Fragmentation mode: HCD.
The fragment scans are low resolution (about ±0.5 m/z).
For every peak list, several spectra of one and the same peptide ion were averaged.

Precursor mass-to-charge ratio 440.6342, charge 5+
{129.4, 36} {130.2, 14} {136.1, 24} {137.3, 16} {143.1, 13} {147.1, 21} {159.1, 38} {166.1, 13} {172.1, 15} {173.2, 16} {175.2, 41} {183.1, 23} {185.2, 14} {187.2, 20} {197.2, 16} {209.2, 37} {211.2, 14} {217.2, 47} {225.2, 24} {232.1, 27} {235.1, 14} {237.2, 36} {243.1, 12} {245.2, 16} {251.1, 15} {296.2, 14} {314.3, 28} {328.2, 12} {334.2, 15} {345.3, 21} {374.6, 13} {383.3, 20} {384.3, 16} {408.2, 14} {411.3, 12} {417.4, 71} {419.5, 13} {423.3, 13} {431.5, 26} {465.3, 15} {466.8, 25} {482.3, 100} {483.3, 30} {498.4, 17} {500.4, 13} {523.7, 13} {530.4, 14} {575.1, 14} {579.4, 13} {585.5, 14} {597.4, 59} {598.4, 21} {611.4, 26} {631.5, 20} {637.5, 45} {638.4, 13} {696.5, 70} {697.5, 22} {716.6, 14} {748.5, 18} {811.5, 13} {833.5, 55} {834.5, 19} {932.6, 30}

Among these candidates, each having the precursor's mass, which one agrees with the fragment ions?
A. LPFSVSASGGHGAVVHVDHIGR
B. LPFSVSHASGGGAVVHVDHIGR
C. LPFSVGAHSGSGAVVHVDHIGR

LPFSVSHASGGGAVVHVDHIGR, listed as B. Count of matched b and y ions: 16 for A, 18 for B and 13 for C.

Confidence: very high
What each peak is:
173.2 y3++
175.2 y1+
183.1 a2+
211.2 b2+
232.1 y2+
328.2 y3-NH3+
345.3 y3+
417.4 y7++
465.3 y4-NH3+
466.8 y8++
482.3 y4+
483.3 y4+ iso1
597.4 y5+
598.4 y5+ iso1
631.5 b6+
637.5 y13++
696.5 y6+
697.5 y6+ iso1
716.6 y15++
811.5 a8+
833.5 y7+
834.5 y7+ iso1
932.6 y8+